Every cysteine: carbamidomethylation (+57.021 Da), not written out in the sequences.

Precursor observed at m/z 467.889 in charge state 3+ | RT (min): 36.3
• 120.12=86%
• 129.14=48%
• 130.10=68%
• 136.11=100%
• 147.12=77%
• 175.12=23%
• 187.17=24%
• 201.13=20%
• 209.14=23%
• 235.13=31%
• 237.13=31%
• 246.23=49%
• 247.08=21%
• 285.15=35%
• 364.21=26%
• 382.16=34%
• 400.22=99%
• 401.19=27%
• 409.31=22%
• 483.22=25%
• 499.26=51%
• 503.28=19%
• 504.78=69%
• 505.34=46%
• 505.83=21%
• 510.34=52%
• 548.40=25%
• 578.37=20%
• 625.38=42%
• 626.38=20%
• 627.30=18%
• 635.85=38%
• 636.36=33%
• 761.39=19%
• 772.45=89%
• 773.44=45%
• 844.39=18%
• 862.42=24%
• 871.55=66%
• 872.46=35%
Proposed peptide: MDFHVFDTYVK [99%]
Modified residues: none | Monoisotopic mass: 1400.6435 Da | Intensity explained: 54% | Bonds covered: 10 of 10 | Organism: Nitrosopumilus maritimus | Stretches of unproven order: none
Fragment ions:
imm. Y	136.11
y_6	772.45
imm. F	120.12
y_1	147.12
y_8 2+	504.78
y_7	871.55
y_4	510.34
y_2	246.23
y_1-H2O	129.14
y_6 M+1	773.44
y_5	625.38
y_10 2+	635.85
y_7 M+1	872.46
y_3	409.31
y_5 M+1	626.38
y_9 2+	578.37
a_4	503.28

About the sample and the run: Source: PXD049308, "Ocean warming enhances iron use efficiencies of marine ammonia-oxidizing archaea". The sample originates from Nitrosopumilus maritimus SCM1. The study asks how growth temperature and iron availability interact to shape iron requirements and iron use efficiency in the marine ammonia-oxidizing archaeon Nitrosopumilus maritimus SCM1. Cultures were grown at 23, 27 and 32 °C under low-iron (250 nM) and high-iron (1.25 µM) conditions, and whole-cell proteomes were compared. Recorded for this sample: strain: SCM1; material: whole cells; medium: trace metal clean medium with 1 mM ammonia. Proteolysis: trypsin. These spectra were measured on Orbitrap Fusion. Fragment masses are of low resolution, good to about 0.5 m/z.